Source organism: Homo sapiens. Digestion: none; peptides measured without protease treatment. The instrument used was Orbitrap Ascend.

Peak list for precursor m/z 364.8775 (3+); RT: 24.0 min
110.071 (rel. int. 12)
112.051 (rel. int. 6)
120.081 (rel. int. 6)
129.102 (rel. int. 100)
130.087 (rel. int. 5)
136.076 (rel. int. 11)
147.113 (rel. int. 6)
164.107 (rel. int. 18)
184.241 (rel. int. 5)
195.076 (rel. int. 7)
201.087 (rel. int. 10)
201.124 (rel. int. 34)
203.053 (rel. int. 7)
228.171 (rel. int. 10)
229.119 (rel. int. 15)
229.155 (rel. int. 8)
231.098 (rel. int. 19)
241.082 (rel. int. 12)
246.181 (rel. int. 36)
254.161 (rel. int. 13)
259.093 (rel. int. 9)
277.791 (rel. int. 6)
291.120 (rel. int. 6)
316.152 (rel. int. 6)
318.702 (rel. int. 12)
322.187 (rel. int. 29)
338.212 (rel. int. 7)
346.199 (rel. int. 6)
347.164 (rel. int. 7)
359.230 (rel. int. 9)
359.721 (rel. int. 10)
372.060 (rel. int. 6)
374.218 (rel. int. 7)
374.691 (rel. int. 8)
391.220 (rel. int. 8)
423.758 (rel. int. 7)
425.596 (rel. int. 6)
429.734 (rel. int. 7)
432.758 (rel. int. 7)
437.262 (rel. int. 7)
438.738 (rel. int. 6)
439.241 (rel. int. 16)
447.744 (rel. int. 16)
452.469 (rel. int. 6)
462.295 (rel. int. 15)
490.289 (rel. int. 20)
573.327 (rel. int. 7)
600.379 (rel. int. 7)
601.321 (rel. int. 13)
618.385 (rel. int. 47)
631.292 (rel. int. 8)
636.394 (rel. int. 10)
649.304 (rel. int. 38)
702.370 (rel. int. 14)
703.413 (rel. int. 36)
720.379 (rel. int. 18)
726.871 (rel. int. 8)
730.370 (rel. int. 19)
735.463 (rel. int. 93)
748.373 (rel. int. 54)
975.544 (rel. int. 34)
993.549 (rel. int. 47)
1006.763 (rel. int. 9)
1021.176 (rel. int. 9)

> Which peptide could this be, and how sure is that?
VEEPRHVKV
Confidence in the match: 0.99
Other contenders: n/a

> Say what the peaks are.
246.181 (y2+); 735.463 (y6+); 432.758 (y7++); 993.549 (y8+); 229.119 (b2+); 748.373 (b6+); 374.691 (b6++); 975.544 (b8+); 228.171 (y2-H2O+); 229.155 (y2-NH3+); 359.721 (y6-NH3++); 730.370 (b6-H2O+); 201.124 (a2+); 720.379 (a6+); 391.220 (int(PRH)); 490.289 (int(PRHV)); 618.385 (int(PRHVK)); 110.071 (immonium H)

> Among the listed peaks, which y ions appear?
y2, y6, y7 and y8.

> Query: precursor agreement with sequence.
A theoretical m/z of 364.8769 puts the error at +1.8 ppm.

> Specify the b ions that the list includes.
b2, b6 and b8.

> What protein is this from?
Disks large homolog 5 (DLG5, Q8TDM6), residues 1345 to 1353.